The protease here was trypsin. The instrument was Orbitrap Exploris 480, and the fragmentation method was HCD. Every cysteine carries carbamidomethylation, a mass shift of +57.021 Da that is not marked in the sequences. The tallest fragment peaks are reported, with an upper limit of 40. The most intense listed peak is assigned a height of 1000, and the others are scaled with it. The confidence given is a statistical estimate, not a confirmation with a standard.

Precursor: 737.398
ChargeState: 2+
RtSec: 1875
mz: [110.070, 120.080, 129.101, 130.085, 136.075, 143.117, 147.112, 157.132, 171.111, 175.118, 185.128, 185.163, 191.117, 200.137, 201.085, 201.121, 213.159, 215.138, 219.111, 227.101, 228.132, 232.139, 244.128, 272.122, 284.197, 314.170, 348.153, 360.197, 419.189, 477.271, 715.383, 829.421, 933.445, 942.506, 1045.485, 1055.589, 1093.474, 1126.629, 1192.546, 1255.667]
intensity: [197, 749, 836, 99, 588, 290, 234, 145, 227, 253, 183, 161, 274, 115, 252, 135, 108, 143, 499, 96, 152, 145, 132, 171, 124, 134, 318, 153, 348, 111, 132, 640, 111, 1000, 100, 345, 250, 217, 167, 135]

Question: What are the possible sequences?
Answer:
1. FAEAIINNQIQGR: almost certain, 99%

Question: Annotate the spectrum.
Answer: 120.080 immonium F | 157.132 int AI-CO | 175.118 y_1 | 185.128 int AI | 191.117 a_2 | 200.137 int IN-CO | 201.085 int AE | 219.111 b_2 | 228.132 int IN | 232.139 y_2 | 272.122 int AEA | 314.170 int EAI | 348.153 b_3 | 360.197 y_3 | 419.189 b_4 | 715.383 y_6 | 829.421 y_7 | 942.506 y_8 | 1055.589 y_9 | 1126.629 y_10 | 1255.667 y_11

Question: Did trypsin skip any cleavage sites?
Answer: None were missed.

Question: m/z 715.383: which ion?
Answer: The peak at m/z 715.383 comes from y_6, that is, the last 6 residues (NQIQGR), charge 1+.

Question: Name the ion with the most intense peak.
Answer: The peak at m/z 942.506 is y_8: the last 8 residues (INNQIQGR), charge 1+.

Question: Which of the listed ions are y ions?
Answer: y1, y2, y3, y6, y7, y8, y9, y10 and y11.